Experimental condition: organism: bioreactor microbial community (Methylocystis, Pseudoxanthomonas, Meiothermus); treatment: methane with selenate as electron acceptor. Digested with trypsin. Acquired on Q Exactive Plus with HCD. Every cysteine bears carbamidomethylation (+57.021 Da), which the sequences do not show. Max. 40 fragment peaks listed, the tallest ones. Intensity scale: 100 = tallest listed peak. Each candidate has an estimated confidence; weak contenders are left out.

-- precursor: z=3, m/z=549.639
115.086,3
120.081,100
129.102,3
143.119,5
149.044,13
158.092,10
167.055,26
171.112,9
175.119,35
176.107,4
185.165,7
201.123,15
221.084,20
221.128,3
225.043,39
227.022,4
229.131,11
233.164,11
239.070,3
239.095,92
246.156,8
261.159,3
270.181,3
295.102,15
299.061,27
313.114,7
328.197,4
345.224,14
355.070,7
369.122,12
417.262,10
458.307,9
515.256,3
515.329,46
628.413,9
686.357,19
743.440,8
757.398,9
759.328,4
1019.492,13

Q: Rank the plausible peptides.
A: FIRPGDAFDIGLVAR
Confidence: 99%
Other possibilities: none

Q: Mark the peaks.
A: 120.081: Imm-F; 143.119: int(IG-CO); 158.092: y1-NH3; 171.112: int(IG); 175.119: y1; 229.131: y2-NH3; 233.164: a2; 246.156: y2; 261.159: b2; 270.181: int(GLV); 328.197: y3-NH3; 345.224: y3; 417.262: b3; 458.307: y4; 515.329: y5; 628.413: y6; 686.357: b6; 743.440: y7; 757.398: b7; 1019.492: b9

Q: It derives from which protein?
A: Alpha-2-macroglobulin (F7D13_12440, A0ABX6EKA6, Methylocystis rosea), residues 1321 to 1335.

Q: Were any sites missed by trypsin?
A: No, none.

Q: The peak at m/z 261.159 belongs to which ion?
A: m/z 261.159 is due to b2, that is, the first 2 residues (FI), charge 1+.